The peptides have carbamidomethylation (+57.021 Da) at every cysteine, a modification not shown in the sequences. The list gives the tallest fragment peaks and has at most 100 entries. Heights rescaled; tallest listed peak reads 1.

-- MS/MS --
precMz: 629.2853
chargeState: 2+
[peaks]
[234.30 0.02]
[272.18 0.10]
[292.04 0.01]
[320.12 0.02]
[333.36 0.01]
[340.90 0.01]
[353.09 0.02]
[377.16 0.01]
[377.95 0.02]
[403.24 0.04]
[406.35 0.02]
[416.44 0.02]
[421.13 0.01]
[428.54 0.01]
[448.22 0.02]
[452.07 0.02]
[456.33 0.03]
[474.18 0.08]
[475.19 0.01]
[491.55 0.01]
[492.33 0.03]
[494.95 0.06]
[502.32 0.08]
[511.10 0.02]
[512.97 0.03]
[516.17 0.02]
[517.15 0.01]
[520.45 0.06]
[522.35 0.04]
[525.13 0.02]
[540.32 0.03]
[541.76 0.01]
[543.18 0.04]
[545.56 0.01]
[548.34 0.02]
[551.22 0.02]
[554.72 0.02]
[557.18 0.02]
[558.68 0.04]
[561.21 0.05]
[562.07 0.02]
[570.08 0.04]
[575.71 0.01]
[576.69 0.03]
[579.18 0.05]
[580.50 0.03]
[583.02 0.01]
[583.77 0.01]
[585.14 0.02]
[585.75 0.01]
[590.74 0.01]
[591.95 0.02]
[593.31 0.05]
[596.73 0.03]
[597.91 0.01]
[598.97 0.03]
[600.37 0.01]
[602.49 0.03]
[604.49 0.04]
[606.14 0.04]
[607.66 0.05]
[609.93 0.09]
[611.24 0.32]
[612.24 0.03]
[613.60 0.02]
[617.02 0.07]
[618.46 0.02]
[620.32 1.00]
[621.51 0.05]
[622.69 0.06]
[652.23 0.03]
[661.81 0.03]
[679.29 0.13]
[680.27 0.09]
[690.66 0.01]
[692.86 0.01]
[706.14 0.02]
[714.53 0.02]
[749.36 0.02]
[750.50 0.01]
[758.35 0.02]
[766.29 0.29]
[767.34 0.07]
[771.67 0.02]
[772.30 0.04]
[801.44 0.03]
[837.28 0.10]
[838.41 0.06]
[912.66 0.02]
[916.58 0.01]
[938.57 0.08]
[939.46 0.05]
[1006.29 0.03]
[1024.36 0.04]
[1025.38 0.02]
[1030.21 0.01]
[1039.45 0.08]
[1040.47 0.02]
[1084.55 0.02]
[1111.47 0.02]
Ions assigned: 474.18 (b5-H2O+), 475.19 (b5-H2O+ 13C), 492.33 (b5+), 551.22 (a6+), 561.21 (b6-H2O+), 562.07 (b6-H2O+ 13C), 579.18 (b6+), 620.32 (parent-H2O++), 679.29 (y7+), 766.29 (y8+), 767.34 (y8+ 13C), 837.28 (y9+), 1006.29 (b11-H2O+), 1024.36 (b11+), 1025.38 (b11+ 13C), 1039.45 (y11+), 1040.47 (y11+ 13C), 1111.47 (b12+)
Best candidate: SMTTASGSDSVSK
Estimated confidence: almost certain, 99%
Modified residues: none
Calculated mass: 1256.5554 Da
Precursor error: +0.5 ppm
Matched intensity: 44%
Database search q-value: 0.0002
Protein match: 5-oxoprolinase (KP509_30G031800, A0A8T2R247)
Protein's organism: Ceratopteris richardii
Residues whose order the peaks leave open: S1-M2, G7-V11

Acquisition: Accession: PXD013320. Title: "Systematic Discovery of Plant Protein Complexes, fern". The origin of the sample is Ceratopteris richardii. The proteins underwent trypsin digestion. Mass spectrometer used: Orbitrap Fusion. Fragment masses are of low resolution, good to about 0.5 m/z.